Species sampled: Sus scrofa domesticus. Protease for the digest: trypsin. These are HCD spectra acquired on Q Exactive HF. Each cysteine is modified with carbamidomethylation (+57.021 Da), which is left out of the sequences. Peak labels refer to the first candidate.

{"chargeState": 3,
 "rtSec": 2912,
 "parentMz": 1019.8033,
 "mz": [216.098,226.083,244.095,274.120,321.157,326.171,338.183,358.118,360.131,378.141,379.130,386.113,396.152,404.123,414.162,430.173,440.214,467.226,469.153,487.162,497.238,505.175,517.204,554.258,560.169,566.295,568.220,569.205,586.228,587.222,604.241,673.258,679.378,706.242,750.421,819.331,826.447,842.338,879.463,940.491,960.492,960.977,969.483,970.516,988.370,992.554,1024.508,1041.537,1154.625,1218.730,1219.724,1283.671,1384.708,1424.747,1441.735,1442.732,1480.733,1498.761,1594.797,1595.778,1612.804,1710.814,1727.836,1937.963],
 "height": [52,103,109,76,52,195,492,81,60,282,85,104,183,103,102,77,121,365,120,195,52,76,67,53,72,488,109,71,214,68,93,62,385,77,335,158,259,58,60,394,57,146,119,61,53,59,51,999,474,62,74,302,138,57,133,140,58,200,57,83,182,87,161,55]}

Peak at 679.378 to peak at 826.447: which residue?
The residue mass of phenylalanine (F) is 147.068, which matches the gap of 147.069.

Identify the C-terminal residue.
R, arginine.

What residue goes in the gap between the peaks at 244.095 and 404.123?
The separation is 160.028, consistent with cysteine (C) with carbamidomethylation at residue mass 160.031.

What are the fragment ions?
338.183: y2 | 467.226: y3 | 566.295: y4 | 679.378: y5 | 826.447: y6 | 940.491: y7 | 1041.537: y8 | 1154.625: y9 | 1283.671: y10 | 1384.708: y11 | 1441.735: y12 | 1498.761: y13 | 1612.804: y14 | 1727.836: y15 | 1937.963: y17 | 969.483: y17(2+) | 244.095: b2 | 404.123: b3 | 505.175: b4 | 604.241: b5 | 321.157: y2-17 | 1024.508: y8-17 | 1480.733: y13-18 | 1594.797: y14-18 | 1595.778: y14-17 | 1710.814: y15-17 | 960.492: y17-18(2+) | 960.977: y17-17(2+) | 226.083: b2-18 | 386.113: b3-18 | 487.162: b4-18 | 586.228: b5-18 | 587.222: b5-17 | 673.258: b6-18 | 216.098: a2 | 274.120: int SW | 326.171: int PLD | 430.173: int WEN | 440.214: int NPLD | 497.238: int PLDNG | 517.204: int SWEN | 554.258: int PLDNGG | 1442.732: y12 M+1

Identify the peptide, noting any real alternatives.
ENCTVSWENPLDNGGTEITNFIVEYR [high]

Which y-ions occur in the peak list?
y2, y3, y4, y5, y6, y7, y8, y9, y10, y11, y12, y13, y14, y15 and y17.